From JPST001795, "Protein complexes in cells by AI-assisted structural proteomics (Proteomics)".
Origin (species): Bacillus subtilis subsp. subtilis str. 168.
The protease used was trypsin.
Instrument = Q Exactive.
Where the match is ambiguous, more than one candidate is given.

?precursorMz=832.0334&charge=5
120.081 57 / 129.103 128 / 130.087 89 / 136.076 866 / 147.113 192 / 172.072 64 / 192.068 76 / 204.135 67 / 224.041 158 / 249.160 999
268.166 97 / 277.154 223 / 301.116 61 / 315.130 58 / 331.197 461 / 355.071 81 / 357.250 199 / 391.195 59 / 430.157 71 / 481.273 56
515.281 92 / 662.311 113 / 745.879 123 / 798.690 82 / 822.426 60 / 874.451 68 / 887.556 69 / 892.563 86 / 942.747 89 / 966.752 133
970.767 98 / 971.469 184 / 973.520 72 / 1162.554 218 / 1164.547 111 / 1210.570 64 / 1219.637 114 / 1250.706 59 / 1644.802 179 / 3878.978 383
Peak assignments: 129.103: y1-H2O | 130.087: y1-NH3 | 136.076: immonium Y | 147.113: y1 | 172.072: internal-NG | 249.160: a2 | 277.154: b2 | 301.116: internal-NGE | 357.250: y3 | 391.195: b3 | 430.157: internal-NGEE | 892.563: y8 | 1250.706: y11
Likeliest peptide: YINGEEPYPNKNEVENTGVAHIVQPLTEQTLAHLPLK
Reliability: 60%
Competing matches: none